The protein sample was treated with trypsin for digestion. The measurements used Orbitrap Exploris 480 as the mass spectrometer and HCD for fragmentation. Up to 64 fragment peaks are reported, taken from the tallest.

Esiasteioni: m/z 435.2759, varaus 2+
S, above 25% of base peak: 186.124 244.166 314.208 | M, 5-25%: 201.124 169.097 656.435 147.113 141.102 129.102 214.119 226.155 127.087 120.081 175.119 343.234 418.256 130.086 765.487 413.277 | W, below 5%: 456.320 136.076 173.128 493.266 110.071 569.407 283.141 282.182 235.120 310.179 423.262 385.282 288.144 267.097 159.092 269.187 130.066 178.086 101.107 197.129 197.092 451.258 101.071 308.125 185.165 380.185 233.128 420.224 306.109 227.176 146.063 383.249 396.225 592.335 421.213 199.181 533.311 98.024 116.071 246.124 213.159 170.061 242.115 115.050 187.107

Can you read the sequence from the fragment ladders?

The 2+ precursor at m/z 435.2759 corresponds to a neutral mass of 868.537 Da.

Starting from water plus a proton (19.018), the y series reads from the C-terminus:
y1 147.113: +128.095 = K
y2 244.166: +97.053 = P
y3 343.234: +99.068 = V
y4 456.320: +113.086 = L/I
y5 569.407: +113.087 = L/I
y6 656.435: +87.028 = S
The whole peptide (MH+) lies 213.11 above the last y ion, matching a gap consistent with G + R, or N + V

That gives {213.11}SLLVPK; these steps do not settle the rest. Mass does not tell L from I, so L stands for either.

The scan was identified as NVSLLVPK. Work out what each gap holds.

The gap of 213.11 is NV, calculated 213.111.
Calculated mass 868.538 Da; observed 868.537 Da.

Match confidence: high, 99%
Explained peaks: [(101.107, "imm. K"), (129.102, "y1-H2O"), (130.086, "y1-NH3"), (147.113, "y1"), (169.097, "internal-VS-H2O"), (173.128, "internal-SL-CO"), (185.165, "internal-LV-CO"), (186.124, "a2"), (187.107, "internal-VS"), (197.092, "b2-NH3"), (197.129, "internal-VP"), (199.181, "internal-LL-CO"), (201.124, "internal-SL"), (213.159, "internal-LV"), (214.119, "b2"), (226.155, "y2-H2O"), (227.176, "internal-LL"), (244.166, "y2"), (283.141, "b3-H2O"), (314.208, "internal-SLL"), (343.234, "y3"), (396.225, "b4-H2O"), (413.277, "internal-VSLL"), (456.320, "y4"), (569.407, "y5"), (656.435, "y6")]